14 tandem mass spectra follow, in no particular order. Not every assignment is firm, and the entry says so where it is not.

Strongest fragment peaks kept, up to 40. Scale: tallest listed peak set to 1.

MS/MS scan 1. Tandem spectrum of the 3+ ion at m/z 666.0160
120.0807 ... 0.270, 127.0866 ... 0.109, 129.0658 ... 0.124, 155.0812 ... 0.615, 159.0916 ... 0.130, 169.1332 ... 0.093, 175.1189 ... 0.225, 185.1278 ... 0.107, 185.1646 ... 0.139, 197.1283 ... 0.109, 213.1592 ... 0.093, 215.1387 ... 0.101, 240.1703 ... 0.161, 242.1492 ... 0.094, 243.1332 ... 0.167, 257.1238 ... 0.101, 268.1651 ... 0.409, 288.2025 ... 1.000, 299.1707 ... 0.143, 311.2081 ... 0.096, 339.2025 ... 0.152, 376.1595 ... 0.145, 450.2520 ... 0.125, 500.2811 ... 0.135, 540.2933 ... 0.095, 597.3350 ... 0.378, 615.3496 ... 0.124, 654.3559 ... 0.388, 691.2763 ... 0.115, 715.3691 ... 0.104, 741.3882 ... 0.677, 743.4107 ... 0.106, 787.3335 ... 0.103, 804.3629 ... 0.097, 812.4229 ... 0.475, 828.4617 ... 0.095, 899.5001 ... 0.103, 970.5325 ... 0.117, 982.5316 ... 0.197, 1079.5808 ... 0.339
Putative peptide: WENNFLIPGLASGPPDLR - 0.99
What each peak is: imm F at 120.0807, int. PG-CO at 127.0866, int. PG at 155.0812, imm W at 159.0916, y1 at 175.1189, int. LA at 185.1278, int. GLA at 242.1492, int. IPG at 268.1651, y2 at 288.2025, y5++ at 299.1707, int. PGLA at 339.2025, int. NNF at 376.1595, y4 at 500.2811, y11++ at 540.2933, y5 at 597.3350, y6 at 654.3559, b5 at 691.2763, y7 at 741.3882, b6-NH3 at 787.3335, b6 at 804.3629, y8 at 812.4229, y10 at 982.5316, y11 at 1079.5808

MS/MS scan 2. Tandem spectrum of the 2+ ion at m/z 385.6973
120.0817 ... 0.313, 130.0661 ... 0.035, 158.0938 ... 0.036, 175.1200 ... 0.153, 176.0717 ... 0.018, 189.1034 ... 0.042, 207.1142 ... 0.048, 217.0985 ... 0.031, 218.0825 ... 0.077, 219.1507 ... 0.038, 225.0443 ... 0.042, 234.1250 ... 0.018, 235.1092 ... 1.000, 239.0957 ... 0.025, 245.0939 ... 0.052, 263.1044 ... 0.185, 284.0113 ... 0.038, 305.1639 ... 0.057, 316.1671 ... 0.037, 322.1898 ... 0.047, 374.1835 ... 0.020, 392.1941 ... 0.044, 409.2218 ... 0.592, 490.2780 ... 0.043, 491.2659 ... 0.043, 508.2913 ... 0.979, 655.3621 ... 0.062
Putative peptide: N[Deamidated]FVSFR - 0.99
What each peak is: imm F at 120.0817, y1-NH3 at 158.0938, y1 at 175.1200, a2 at 235.1092, b2-H2O at 245.0939, b2 at 263.1044, y2-NH3 at 305.1639, y2 at 322.1898, y3-NH3 at 392.1941, y3 at 409.2218, y4-H2O at 490.2780, y4-NH3 at 491.2659, y4 at 508.2913, y5 at 655.3621

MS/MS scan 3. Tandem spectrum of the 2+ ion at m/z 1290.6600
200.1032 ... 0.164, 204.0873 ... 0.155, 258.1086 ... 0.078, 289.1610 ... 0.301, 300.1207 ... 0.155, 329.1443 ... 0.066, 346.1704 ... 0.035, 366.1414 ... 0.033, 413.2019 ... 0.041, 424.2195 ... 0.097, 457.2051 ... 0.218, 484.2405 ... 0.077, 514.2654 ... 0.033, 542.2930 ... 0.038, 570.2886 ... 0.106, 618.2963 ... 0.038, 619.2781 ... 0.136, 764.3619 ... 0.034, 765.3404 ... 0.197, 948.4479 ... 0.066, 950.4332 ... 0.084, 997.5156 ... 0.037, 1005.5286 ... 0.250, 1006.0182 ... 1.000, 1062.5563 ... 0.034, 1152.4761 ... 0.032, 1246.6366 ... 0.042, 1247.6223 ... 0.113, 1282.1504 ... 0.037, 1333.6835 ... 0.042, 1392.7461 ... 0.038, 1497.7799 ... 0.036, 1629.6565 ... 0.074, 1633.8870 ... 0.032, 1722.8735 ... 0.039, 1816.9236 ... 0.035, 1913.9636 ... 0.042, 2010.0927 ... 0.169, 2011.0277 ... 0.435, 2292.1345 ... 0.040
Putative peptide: AQEQIPPGVYHISLVLTDSQN[Deamidated]NR - 0.95
What each peak is: b2 at 200.1032, int. QE at 258.1086, y2 at 289.1610, b3 at 329.1443, b4 at 457.2051, int. PPGVY at 514.2654, a5 at 542.2930, b5 at 570.2886, y5 at 619.2781, y8 at 948.4479, y18-NH3++ at 997.5156, y18++ at 1006.0182, y19++ at 1062.5563, y22-NH3++ at 1246.6366, y11 at 1247.6223, parent-NH3++ at 1282.1504, b12 at 1333.6835, y13 at 1497.7799, y16 at 1816.9236, y17 at 1913.9636, y18 at 2011.0277, b21 at 2292.1345

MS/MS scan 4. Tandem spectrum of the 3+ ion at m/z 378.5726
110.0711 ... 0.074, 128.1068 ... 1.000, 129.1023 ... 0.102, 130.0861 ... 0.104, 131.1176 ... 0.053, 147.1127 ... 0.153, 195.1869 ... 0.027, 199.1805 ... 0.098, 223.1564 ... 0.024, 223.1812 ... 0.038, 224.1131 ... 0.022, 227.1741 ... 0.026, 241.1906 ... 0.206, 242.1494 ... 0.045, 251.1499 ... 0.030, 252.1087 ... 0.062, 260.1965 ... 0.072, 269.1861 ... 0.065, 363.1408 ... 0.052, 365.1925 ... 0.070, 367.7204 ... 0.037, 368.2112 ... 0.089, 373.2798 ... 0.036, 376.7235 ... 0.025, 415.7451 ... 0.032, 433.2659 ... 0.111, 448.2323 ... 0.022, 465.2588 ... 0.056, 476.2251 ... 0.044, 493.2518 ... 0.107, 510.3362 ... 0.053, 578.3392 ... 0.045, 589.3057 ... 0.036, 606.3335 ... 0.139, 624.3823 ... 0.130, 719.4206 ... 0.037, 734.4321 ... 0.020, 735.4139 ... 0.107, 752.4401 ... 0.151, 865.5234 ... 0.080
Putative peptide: [Acetyl]-LILQNHILK - 0.99
What each peak is: imm H at 110.0711, a1 at 128.1068, y1-H2O at 129.1023, y1-NH3 at 130.0861, y1 at 147.1127, int. IL-CO at 199.1805, int. HI-CO at 223.1564, int. NH-CO at 224.1131, int. IL at 227.1741, a2 at 241.1906, int. LQ at 242.1494, int. HI at 251.1499, int. NH at 252.1087, y2 at 260.1965, b2 at 269.1861, int. NHI at 365.1925, y6-NH3++ at 368.2112, y3 at 373.2798, y6++ at 376.7235, y7++ at 433.2659, int. LQNH at 493.2518, y6-NH3 at 735.4139, y6 at 752.4401, y7 at 865.5234

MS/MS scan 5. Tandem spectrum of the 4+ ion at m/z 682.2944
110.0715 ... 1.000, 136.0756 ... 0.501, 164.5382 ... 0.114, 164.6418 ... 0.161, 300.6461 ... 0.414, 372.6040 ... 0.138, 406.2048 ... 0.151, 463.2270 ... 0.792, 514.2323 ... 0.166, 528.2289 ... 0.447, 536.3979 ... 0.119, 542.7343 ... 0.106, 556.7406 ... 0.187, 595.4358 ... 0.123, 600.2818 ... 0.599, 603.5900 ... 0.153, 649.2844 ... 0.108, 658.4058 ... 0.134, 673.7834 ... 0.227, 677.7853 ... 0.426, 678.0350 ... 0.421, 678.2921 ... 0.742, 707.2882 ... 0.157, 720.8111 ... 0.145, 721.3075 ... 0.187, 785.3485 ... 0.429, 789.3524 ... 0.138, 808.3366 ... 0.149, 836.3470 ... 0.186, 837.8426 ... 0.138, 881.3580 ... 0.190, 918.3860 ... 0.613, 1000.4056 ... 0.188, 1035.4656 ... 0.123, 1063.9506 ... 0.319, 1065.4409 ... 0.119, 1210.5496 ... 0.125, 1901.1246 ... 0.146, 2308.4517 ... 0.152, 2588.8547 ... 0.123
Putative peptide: SGQSSRGEQ[Deamidated]HGSSSGSSSSYGQHGSGSR - 0.80 / SGQ[Deamidated]SSRGEQHGSSSGSSSSYGQHGSGSR - 0.05
What each peak is for the leading candidate: imm H at 110.0715, imm Y at 136.0756, y6++ at 300.6461, y4 at 406.2048, y5 at 463.2270, b10++ at 528.2289, b11++ at 556.7406, y6 at 600.2818, y19+++ at 603.5900, parent-H2O++++ at 677.7853, parent-NH3++++ at 678.0350, b14-H2O++ at 678.2921, b15-NH3++ at 707.2882, y15++ at 720.8111, y15++ isotope at 721.3075, b8 at 789.3524, y18++ at 836.3470, b18-NH3++ at 837.8426, b19-NH3++ at 881.3580, b9 at 918.3860, y10 at 1035.4656, b22++ at 1063.9506

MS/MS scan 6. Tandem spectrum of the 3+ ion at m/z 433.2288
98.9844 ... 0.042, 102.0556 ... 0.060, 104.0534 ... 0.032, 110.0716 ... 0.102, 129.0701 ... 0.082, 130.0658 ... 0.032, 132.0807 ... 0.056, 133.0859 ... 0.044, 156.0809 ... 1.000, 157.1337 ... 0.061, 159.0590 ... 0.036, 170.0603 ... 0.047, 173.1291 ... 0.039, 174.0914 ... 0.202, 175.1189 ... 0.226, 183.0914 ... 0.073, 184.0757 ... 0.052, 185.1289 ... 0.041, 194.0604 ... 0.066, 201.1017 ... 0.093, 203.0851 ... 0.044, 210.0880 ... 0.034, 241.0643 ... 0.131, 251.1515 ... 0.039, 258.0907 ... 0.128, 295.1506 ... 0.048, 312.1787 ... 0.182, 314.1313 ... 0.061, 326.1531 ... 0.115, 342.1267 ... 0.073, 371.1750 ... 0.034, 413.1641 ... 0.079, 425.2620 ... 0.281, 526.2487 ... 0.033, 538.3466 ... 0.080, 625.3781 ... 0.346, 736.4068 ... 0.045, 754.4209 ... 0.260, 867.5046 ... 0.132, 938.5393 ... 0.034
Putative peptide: [Acetyl]-WMALESILHR - 0.99
What each peak is: imm E at 102.0556, imm M at 104.0534, imm H at 110.0716, int. AL-CO at 157.1337, y1 at 175.1189, int. AL at 185.1289, a1 at 201.1017, int. MA at 203.0851, int. LH at 251.1515, y2-NH3 at 295.1506, y2 at 312.1787, b2-H2O at 342.1267, b3-H2O at 413.1641, y3 at 425.2620, b4-H2O at 526.2487, y4 at 538.3466, y5 at 625.3781, y6-H2O at 736.4068, y6 at 754.4209, y7 at 867.5046, y8 at 938.5393

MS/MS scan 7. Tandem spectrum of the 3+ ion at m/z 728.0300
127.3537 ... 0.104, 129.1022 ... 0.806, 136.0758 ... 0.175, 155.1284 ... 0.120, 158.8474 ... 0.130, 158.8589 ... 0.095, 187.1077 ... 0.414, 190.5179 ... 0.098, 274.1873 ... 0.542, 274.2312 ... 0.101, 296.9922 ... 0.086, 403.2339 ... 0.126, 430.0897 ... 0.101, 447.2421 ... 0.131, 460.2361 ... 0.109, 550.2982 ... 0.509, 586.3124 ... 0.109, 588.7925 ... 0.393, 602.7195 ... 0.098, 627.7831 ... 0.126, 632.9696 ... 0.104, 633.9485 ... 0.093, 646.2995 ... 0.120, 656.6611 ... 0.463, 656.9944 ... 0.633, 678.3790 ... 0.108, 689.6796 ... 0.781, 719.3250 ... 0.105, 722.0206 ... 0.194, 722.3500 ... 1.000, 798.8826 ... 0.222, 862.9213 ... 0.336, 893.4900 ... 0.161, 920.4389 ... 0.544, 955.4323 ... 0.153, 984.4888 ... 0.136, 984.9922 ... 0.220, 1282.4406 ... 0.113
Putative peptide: DVKDKETTENENTKFEVR - 0.90
What each peak is: a2 at 187.1077, y2 at 274.1873, y3 at 403.2339, y7++ at 447.2421, y4 at 550.2982, b5 at 586.3124, y16+++ at 656.6611, y16+++ isotope at 656.9944, y17+++ at 689.6796, parent-H2O+++ at 722.0206, parent-NH3+++ at 722.3500, y13++ at 798.8826, y14++ at 862.9213, y7 at 893.4900, y15++ at 920.4389, y16++ at 984.4888, y16++ isotope at 984.9922

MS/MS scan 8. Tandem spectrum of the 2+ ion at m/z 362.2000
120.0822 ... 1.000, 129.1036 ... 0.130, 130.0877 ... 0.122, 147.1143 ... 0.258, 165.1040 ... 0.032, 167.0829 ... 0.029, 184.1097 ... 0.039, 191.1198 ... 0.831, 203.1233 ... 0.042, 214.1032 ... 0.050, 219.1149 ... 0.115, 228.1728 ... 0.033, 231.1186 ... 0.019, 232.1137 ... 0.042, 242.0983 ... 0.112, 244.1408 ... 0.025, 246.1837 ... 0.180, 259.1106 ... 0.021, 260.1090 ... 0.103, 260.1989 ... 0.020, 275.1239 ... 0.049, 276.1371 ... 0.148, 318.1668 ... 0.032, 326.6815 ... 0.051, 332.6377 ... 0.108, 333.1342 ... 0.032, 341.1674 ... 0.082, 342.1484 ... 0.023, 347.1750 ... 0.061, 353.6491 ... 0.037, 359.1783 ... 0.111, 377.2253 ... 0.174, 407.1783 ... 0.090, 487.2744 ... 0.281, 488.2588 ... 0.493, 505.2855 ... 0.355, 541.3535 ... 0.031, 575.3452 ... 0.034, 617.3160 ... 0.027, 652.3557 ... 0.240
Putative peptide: AFQMVK - 0.99
What each peak is: imm F at 120.0822, y1-H2O at 129.1036, y1-NH3 at 130.0877, y1 at 147.1143, a2 at 191.1198, int. MV-CO at 203.1233, b2 at 219.1149, y2-H2O at 228.1728, int. MV at 231.1186, int. QM-CO at 232.1137, y2 at 246.1837, int. QM at 260.1090, int. FQ at 276.1371, y5-NH3++ at 318.1668, y5++ at 326.6815, b3 at 347.1750, int. QMV at 359.1783, y3 at 377.2253, int. FQM at 407.1783, y4-H2O at 487.2744, y4-NH3 at 488.2588, y4 at 505.2855, y5 at 652.3557

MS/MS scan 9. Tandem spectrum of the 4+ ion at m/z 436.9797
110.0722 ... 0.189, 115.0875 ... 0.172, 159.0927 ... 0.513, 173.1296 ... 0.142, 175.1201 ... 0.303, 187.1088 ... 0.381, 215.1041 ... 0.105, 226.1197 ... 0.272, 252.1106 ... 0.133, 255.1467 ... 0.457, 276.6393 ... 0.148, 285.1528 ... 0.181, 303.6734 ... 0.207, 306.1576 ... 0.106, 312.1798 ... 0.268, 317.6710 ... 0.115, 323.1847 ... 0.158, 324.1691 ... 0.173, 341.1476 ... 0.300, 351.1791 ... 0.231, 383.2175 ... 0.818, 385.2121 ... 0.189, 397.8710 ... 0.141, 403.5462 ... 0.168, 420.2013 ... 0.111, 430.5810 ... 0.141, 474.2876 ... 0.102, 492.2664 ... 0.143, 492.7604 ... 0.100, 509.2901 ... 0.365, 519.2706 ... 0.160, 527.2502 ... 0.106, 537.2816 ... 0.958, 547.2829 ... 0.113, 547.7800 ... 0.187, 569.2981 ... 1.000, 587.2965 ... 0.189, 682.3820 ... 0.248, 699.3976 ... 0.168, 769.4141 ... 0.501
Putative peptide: SVHGGVPQN[Deamidated]VSLWAHR - 0.85 / SVHGGVPQ[Deamidated]NVSLWAHR - 0.15
What each peak is for the leading candidate: imm H at 110.0722, imm W at 159.0927, y1 at 175.1201, b2 at 187.1088, int. N[Deamidated]V at 215.1041, int. PQ at 226.1197, int. HGG at 252.1106, y4-NH3++ at 276.6393, y4++ at 285.1528, b3-H2O at 306.1576, y2 at 312.1798, b7++ at 317.6710, b3 at 324.1691, int. PQN[Deamidated] at 341.1476, int. VHGG at 351.1791, y3 at 383.2175, y6++ at 385.2121, y10+++ at 403.5462, b5-H2O at 420.2013, a6 at 509.2901, b6-H2O at 519.2706, int. PQN[Deamidated]VS at 527.2502, b6 at 537.2816, y9-H2O++ at 547.2829, y9-NH3++ at 547.7800, y4 at 569.2981, y5 at 682.3820, y6 at 769.4141

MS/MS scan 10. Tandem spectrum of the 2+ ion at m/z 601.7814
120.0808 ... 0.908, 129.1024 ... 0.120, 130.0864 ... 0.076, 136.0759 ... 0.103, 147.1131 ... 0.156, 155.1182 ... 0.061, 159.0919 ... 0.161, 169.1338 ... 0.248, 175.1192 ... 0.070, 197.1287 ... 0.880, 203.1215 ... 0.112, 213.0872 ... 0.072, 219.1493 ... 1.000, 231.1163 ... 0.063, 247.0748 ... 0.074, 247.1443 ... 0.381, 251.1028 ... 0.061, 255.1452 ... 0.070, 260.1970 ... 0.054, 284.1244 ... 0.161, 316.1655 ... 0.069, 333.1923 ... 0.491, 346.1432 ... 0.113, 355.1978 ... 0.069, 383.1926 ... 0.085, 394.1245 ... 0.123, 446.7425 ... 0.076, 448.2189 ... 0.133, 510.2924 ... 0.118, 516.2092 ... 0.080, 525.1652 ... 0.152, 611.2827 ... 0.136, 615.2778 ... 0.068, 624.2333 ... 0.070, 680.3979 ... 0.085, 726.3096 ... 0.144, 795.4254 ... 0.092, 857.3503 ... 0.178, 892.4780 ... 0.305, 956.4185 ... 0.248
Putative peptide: FVVMDYDWK - 0.99
What each peak is: imm F at 120.0808, y1-H2O at 129.1024, y1-NH3 at 130.0864, imm Y at 136.0759, y1 at 147.1131, imm W at 159.0919, int. VM-CO at 203.1215, a2 at 219.1493, int. VM at 231.1163, int. MD at 247.0748, b2 at 247.1443, y2-NH3 at 316.1655, y2 at 333.1923, int. VMD at 346.1432, int. DYD at 394.1245, y3 at 448.2189, int. MDYD at 525.1652, y4 at 611.2827, y5 at 726.3096, y6 at 857.3503, y7 at 956.4185

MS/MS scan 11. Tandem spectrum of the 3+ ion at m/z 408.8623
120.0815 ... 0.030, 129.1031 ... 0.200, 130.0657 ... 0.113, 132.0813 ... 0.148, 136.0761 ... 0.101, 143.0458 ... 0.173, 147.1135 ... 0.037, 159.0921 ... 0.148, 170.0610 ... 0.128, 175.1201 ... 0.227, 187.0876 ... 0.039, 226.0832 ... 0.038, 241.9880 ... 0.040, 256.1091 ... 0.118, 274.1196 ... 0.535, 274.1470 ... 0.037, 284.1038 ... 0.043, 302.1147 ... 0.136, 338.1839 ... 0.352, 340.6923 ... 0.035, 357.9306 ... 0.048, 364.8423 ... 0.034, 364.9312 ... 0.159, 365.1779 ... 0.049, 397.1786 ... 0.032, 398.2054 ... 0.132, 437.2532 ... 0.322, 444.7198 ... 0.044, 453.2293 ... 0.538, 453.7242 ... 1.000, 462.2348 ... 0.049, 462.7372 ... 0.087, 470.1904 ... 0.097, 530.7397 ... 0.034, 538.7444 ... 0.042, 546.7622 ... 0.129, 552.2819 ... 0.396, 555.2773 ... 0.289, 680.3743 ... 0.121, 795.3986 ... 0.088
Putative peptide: N[Deamidated]WQDKDVYR - 0.99
What each peak is: imm Y at 136.0761, imm W at 159.0921, y1 at 175.1201, a2 at 274.1196, b2-H2O at 284.1038, b2 at 302.1147, y2 at 338.1839, y5++ at 340.6923, y6++ at 398.2054, y3 at 437.2532, y7-H2O++ at 453.2293, y7-NH3++ at 453.7242, y7++ at 462.2348, y8-NH3++ at 546.7622, y4 at 552.2819, y8++ at 555.2773, y5 at 680.3743, y6 at 795.3986

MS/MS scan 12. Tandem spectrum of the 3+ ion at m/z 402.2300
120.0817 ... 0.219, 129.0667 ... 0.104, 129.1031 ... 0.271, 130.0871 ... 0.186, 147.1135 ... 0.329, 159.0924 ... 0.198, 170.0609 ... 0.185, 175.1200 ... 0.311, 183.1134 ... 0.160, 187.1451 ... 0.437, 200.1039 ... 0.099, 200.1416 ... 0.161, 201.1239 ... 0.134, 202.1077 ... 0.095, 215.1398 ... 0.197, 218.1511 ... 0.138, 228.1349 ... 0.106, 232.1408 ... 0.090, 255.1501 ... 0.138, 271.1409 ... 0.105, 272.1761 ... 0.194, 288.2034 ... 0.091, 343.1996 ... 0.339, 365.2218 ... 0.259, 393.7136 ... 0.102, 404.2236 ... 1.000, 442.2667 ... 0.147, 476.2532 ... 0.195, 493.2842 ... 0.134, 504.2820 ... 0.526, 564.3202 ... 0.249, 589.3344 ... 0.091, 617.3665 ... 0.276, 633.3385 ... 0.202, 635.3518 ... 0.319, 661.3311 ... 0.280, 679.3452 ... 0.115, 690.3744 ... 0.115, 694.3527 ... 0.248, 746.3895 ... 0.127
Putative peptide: TLQVQAAQFAK - 0.99
What each peak is: imm F at 120.0817, y1-H2O at 129.1031, y1-NH3 at 130.0871, y1 at 147.1135, y3++ at 183.1134, a2 at 187.1451, int. QA at 200.1039, y2-H2O at 200.1416, y2-NH3 at 201.1239, b2 at 215.1398, y2 at 218.1511, int. QV at 228.1349, int. QAA at 271.1409, b3 at 343.1996, y3 at 365.2218, b4 at 442.2667, y4-NH3 at 476.2532, y4 at 493.2842, y5 at 564.3202, y6 at 635.3518, y7-NH3 at 746.3895

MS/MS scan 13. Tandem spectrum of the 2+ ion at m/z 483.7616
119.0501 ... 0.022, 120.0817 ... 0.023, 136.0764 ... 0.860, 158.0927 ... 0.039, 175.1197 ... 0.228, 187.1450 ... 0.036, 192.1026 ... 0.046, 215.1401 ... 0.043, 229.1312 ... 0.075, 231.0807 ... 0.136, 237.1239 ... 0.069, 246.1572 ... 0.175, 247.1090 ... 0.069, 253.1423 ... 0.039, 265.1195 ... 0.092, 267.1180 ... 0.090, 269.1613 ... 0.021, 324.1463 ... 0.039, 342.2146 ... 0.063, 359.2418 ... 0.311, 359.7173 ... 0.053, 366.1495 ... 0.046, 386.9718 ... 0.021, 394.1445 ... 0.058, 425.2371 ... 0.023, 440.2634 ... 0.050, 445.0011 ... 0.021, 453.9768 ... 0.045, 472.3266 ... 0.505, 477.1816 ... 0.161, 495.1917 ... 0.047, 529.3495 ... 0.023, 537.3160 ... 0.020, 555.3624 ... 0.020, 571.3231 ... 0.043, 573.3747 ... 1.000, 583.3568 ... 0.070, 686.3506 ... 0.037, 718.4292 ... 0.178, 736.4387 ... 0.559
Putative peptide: [Acetyl]-GMYTLLAR - 0.99
What each peak is: imm Y at 136.0764, y1-NH3 at 158.0927, y1 at 175.1197, int. TL-CO at 187.1450, int. TL at 215.1401, y2-NH3 at 229.1312, b2 at 231.0807, int. YT-CO at 237.1239, y2 at 246.1572, int. YT-H2O at 247.1090, int. YT at 265.1195, y3-NH3 at 342.2146, y3 at 359.2418, y6-H2O++ at 359.7173, a3 at 366.1495, b3 at 394.1445, y7-H2O++ at 425.2371, y4 at 472.3266, b4-H2O at 477.1816, b4 at 495.1917, y5-H2O at 555.3624, y5 at 573.3747, y6-H2O at 718.4292, y6 at 736.4387

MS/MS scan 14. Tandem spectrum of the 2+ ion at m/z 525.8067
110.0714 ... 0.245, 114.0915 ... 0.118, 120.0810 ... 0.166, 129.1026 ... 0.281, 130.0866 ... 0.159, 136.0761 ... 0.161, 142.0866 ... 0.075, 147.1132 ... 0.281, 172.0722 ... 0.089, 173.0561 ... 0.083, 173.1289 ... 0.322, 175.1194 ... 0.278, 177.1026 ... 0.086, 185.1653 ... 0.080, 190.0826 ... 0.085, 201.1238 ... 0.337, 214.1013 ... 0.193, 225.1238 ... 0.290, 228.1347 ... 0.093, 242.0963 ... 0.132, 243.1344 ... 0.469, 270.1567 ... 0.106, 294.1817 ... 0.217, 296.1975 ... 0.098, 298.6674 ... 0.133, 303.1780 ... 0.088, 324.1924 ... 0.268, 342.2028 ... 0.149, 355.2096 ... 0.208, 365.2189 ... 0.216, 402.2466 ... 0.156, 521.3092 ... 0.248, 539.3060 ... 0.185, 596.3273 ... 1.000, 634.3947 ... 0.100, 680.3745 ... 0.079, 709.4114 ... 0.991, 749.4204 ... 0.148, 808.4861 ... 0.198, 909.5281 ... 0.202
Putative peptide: [Acetyl]-VTVLGHVQR - 0.99
What each peak is: imm H at 110.0714, a1 at 114.0915, b1 at 142.0866, int. TV-CO at 173.1289, y1 at 175.1194, int. TV at 201.1238, b2-H2O at 225.1238, int. VQ at 228.1347, b2 at 243.1344, y4++ at 270.1567, y5++ at 298.6674, y2 at 303.1780, b3-H2O at 324.1924, b3 at 342.2028, y6++ at 355.2096, y3 at 402.2466, y4 at 539.3060, y5 at 596.3273, y6 at 709.4114, y7 at 808.4861, y8 at 909.5281

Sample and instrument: Sample source (organism): Homo sapiens. The proteins had been digested by trypsin. Tandem mass spectra were obtained by HCD.